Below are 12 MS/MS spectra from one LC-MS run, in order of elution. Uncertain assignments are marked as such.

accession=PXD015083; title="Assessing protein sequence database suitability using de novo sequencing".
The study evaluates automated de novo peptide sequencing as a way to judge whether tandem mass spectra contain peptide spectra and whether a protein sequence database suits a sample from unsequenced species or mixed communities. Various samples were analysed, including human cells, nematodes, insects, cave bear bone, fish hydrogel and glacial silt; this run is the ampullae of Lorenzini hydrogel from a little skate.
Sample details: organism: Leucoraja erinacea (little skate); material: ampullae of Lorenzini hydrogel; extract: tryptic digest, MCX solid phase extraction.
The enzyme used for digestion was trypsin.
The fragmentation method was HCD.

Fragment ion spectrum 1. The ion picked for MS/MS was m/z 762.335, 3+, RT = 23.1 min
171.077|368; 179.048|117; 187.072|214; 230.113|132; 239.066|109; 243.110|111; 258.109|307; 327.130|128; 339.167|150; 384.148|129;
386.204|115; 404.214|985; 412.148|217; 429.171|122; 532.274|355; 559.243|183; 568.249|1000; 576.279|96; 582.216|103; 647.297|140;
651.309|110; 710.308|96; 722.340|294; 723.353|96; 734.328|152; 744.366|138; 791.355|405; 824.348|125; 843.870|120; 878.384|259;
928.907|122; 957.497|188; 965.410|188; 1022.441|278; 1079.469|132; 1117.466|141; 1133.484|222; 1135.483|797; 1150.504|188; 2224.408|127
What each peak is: 171.077 -> int(P[Oxidation]G), 187.072 -> b2, 230.113 -> a3, 243.110 -> int(AGN), 258.109 -> b3, 339.167 -> int(P[Oxidation]GPA), 386.204 -> y4-H2O, 404.214 -> y4, 412.148 -> b5-NH3, 429.171 -> b5, 532.274 -> y6, 559.243 -> y13-H2O²⁺, 568.249 -> y13²⁺, 582.216 -> b7-NH3, 647.297 -> y7, 734.328 -> y8, 791.355 -> y9, 824.348 -> b10, 843.870 -> y20²⁺, 878.384 -> y10, 928.907 -> y22²⁺, 965.410 -> y11, 1022.441 -> b12, 1079.469 -> b13, 1117.466 -> y13-H2O, 1133.484 -> b14-NH3, 1135.483 -> y13, 1150.504 -> b14
Putative IDs:
* GEAGNP[Oxidation]GPAGPTGAP[Oxidation]GSSGSDGAP[Oxidation]GSK 75%
* other 25%

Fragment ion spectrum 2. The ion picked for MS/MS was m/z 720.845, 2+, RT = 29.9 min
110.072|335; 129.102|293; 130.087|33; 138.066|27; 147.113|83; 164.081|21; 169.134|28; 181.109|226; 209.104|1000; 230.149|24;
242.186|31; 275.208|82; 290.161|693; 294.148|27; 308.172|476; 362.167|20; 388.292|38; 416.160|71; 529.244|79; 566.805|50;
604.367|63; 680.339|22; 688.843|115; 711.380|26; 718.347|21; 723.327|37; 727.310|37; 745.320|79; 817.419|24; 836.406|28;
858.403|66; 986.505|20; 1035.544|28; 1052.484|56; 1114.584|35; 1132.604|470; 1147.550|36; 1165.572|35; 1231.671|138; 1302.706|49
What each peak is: 129.102 -> y1-H2O, 130.087 -> y1-NH3, 147.113 -> y1, 230.149 -> y2-CH4SO, 294.148 -> y2, 362.167 -> y6²⁺, 688.843 -> p-CH4SO²⁺, 718.347 -> b6, 723.327 -> y6, 817.419 -> b7, 1147.550 -> b10
Putative IDs:
* RFD[Methyl]DAVVQSDM[Oxidation]K 15%
* RFDD[Methyl]AVVQSDM[Oxidation]K 15%
* R[Methyl]FDDAVVQSDM[Oxidation]K 5%
* other 65%
Same sequence; the site is what is uncertain.

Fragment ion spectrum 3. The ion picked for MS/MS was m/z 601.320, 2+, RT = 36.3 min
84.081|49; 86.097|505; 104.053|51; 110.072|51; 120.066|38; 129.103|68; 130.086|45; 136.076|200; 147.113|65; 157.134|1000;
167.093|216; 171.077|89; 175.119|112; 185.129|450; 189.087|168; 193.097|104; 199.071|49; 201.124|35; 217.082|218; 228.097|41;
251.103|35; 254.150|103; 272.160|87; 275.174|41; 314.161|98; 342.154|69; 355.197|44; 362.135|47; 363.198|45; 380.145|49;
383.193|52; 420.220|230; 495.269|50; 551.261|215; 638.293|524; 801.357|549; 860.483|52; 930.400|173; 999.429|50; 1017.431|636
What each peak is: no ion series assigned
Putative IDs: no confident match

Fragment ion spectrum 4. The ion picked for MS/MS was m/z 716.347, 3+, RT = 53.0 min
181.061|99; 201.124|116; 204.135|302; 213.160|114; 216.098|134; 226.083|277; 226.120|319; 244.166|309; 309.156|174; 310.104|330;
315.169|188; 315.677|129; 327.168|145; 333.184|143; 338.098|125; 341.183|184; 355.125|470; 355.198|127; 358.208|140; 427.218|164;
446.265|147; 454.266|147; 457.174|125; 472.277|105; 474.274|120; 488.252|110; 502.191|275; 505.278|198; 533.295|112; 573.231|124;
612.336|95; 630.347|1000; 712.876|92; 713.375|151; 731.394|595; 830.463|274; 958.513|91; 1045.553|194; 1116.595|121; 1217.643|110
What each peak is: 201.124 -> int(VT), 204.135 -> y2, 216.098 -> a2, 226.083 -> b2-H2O, 226.120 -> int(PQ), 309.156 -> int(PQT-H2O), 315.169 -> y3-H2O, 315.677 -> y6²⁺, 327.168 -> int(PQT), 355.125 -> b3-H2O, 427.218 -> int(PSLE), 446.265 -> y4, 502.191 -> b4-H2O, 533.295 -> y5, 573.231 -> b5-H2O, 612.336 -> y6-H2O, 630.347 -> y6, 712.876 -> y14-H2O²⁺, 713.375 -> y14-H2O²⁺ isotope, 731.394 -> y7, 830.463 -> y8, 958.513 -> y9, 1045.553 -> y10, 1116.595 -> y11, 1217.643 -> y12
Putative IDs:
* [Carbamidomethyl]-EGEFANPQTASQVTPSLEGK 55%
* other 45%

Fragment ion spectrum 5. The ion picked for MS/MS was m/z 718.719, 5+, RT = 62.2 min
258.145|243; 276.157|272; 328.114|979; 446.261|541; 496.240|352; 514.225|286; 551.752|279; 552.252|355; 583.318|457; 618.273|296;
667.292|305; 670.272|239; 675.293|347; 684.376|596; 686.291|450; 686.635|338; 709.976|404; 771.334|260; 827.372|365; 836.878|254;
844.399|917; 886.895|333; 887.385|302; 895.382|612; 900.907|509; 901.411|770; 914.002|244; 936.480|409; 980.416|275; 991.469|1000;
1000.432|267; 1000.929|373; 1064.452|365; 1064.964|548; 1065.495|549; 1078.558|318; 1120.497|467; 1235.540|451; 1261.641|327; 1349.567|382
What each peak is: no ion series assigned
Putative IDs: unidentified

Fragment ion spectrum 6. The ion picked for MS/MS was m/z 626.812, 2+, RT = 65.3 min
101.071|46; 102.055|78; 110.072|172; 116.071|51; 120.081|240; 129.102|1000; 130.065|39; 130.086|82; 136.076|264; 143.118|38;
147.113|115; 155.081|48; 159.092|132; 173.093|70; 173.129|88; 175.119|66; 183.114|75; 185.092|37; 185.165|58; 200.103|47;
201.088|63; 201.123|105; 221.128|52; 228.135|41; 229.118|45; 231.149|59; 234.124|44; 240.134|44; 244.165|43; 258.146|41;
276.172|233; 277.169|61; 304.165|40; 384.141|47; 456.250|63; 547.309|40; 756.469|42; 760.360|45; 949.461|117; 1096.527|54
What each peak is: 102.055 -> imm(E), 120.081 -> imm(F), 129.102 -> a1, 130.086 -> y1-NH3, 147.113 -> y1, 159.092 -> imm(W), 258.146 -> y2-H2O, 276.172 -> a2, 304.165 -> b2, 547.309 -> y5, 949.461 -> y8, 1096.527 -> y9
Putative IDs:
* [Carbamidomethyl]-VFSEWSAIEK 40%
* other 60%

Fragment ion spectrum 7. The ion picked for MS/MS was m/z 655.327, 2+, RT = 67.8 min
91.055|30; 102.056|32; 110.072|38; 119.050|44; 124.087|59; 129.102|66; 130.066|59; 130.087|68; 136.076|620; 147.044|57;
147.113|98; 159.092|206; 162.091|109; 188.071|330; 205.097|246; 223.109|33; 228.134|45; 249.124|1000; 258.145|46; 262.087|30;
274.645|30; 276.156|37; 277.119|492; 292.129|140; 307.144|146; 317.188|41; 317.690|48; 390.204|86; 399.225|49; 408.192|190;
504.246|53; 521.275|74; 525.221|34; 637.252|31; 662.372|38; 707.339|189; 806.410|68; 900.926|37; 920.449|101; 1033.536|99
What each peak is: 102.056 -> imm(E), 129.102 -> y1-H2O, 130.087 -> y1-NH3, 136.076 -> imm(Y), 147.113 -> y1, 228.134 -> int(LN), 249.124 -> a2, 262.087 -> int(TC[Carbamidomethyl]), 277.119 -> b2, 307.144 -> y2, 390.204 -> b3, 399.225 -> int(VGEI), 408.192 -> y3, 504.246 -> b4, 521.275 -> y4, 707.339 -> y6, 806.410 -> y7, 920.449 -> y8, 1033.536 -> y9
Putative IDs:
* [Delta:H(2)C(2)]-SYLNVGEITC[Carbamidomethyl]K 80%
* other 20%

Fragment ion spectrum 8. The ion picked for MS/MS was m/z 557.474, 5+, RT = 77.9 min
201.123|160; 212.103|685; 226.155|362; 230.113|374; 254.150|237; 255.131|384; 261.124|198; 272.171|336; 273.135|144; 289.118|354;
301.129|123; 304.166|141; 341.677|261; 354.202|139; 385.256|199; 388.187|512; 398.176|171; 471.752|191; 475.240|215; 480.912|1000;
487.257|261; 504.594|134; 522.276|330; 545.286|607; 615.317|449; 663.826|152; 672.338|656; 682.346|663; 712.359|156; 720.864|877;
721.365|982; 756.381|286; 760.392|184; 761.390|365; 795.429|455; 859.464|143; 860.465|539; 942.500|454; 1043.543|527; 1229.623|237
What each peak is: no ion series assigned
Putative IDs: not identified

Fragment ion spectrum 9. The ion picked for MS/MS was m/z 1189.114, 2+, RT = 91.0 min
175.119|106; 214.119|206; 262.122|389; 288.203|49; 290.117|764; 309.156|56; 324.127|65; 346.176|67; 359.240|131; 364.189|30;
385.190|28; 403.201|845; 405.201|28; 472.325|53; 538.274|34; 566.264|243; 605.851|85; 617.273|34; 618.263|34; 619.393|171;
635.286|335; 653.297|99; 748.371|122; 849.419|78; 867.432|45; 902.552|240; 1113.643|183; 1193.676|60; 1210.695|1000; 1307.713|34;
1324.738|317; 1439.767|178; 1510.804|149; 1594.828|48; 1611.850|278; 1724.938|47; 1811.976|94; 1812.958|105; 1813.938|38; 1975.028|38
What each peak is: 175.119 -> y1, 262.122 -> a2, 288.203 -> y2, 290.117 -> b2, 309.156 -> int(NPP), 346.176 -> int(LYS-H2O), 359.240 -> y3, 364.189 -> int(LYS), 385.190 -> b3-H2O, 403.201 -> b3, 472.325 -> y4, 538.274 -> a4, 566.264 -> b4, 605.851 -> y11²⁺, 619.393 -> y5, 635.286 -> b5-H2O, 653.297 -> b5, 748.371 -> b6-H2O, 849.419 -> b7-H2O, 867.432 -> b7, 902.552 -> y8, 1113.643 -> y10, 1193.676 -> y11-NH3, 1210.695 -> y11, 1307.713 -> y12-NH3, 1324.738 -> y12, 1439.767 -> y13, 1510.804 -> y14, 1594.828 -> y15-NH3, 1611.850 -> y15, 1724.938 -> y16, 1811.976 -> y17, 1975.028 -> y18
Putative IDs:
* [Carbamidomethyl]-TMLYSITADNPPNPSVFIALR 70%
* other 30%

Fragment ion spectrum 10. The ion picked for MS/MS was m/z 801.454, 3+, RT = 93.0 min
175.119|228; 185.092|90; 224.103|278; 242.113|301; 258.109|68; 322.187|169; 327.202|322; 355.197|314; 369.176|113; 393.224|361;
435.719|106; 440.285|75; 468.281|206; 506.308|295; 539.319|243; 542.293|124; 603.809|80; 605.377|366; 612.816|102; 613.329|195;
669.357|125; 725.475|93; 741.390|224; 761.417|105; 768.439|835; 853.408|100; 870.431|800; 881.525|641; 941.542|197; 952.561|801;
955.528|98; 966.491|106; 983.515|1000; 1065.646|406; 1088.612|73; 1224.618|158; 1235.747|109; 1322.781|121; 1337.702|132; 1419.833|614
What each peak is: 175.119 -> y1, 185.092 -> int(PS), 224.103 -> int(PSG-H2O), 242.113 -> int(PSG), 258.109 -> int(QE), 322.187 -> y2, 355.197 -> int(IPSG), 393.224 -> y3, 435.719 -> b7²⁺, 468.281 -> int(PSGLL), 506.308 -> y4, 539.319 -> int(PSGLLA), 542.293 -> b4, 603.809 -> b11-H2O²⁺, 605.377 -> y5, 612.816 -> b11²⁺, 613.329 -> b5, 669.357 -> b12²⁺, 741.390 -> b6, 761.417 -> b14²⁺, 768.439 -> y6, 853.408 -> b7-NH3, 870.431 -> b7, 881.525 -> y7, 952.561 -> y8, 966.491 -> b8-NH3, 983.515 -> b8, 1065.646 -> y9, 1224.618 -> b11, 1235.747 -> y11, 1322.781 -> y12, 1337.702 -> b12, 1419.833 -> y13
Putative IDs:
* [Carbamidomethyl]-KLNEAQEIPSGLLALYVLAFR 70%
* other 30%

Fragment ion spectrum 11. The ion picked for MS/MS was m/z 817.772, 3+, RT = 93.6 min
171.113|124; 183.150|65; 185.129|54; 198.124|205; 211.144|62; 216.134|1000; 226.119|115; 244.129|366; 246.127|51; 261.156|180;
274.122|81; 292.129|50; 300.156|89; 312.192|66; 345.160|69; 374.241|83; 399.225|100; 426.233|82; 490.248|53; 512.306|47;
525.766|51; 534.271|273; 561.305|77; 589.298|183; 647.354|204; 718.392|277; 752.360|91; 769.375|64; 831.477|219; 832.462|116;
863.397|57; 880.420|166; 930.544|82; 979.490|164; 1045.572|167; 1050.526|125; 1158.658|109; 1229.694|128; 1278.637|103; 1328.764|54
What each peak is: 171.113 -> int(VA), 183.150 -> int(PL-CO), 185.129 -> int(AL), 211.144 -> int(PL), 216.134 -> a2, 226.119 -> b2-H2O, 244.129 -> b2, 246.127 -> int(LC[Carbamidomethyl]-CO), 261.156 -> y2, 274.122 -> int(LC[Carbamidomethyl]), 292.129 -> int(YQ), 300.156 -> int(ALD), 312.192 -> int(PLT), 345.160 -> int(ALC[Carbamidomethyl]), 374.241 -> y3, 399.225 -> int(VALD), 426.233 -> int(PLTN), 534.271 -> y4, 589.298 -> int(PLTNY), 647.354 -> y5, 718.392 -> y6, 752.360 -> int(PLTNYY), 831.477 -> y7, 930.544 -> y8, 1045.572 -> y9, 1158.658 -> y10, 1229.694 -> y11, 1328.764 -> y12
Putative IDs:
* [Carbamidomethyl]-SVPLTNYYQVALDVLALC[Carbamidomethyl]INK 70%
* other 30%

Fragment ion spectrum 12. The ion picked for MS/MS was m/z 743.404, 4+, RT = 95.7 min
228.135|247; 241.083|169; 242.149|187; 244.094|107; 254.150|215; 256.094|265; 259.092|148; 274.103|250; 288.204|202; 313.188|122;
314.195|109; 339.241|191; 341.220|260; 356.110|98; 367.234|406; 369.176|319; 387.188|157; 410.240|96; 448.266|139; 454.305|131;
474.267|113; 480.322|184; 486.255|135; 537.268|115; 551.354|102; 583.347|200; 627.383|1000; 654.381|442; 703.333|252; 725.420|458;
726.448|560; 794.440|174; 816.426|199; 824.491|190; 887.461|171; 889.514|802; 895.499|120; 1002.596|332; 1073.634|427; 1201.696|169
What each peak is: 228.135 -> int(GGI), 242.149 -> int(AAV), 254.150 -> b3, 339.241 -> a4, 341.220 -> int(GGIL), 367.234 -> b4, 480.322 -> b5, 551.354 -> b6, 703.333 -> y6, 794.440 -> b8, 816.426 -> y7, 887.461 -> y8, 889.514 -> b9-H2O
Putative IDs:
* [Delta:H(2)C(2)]-IGGILANELSVDEAALHAAVIAINEAVDR 40%
* other 60%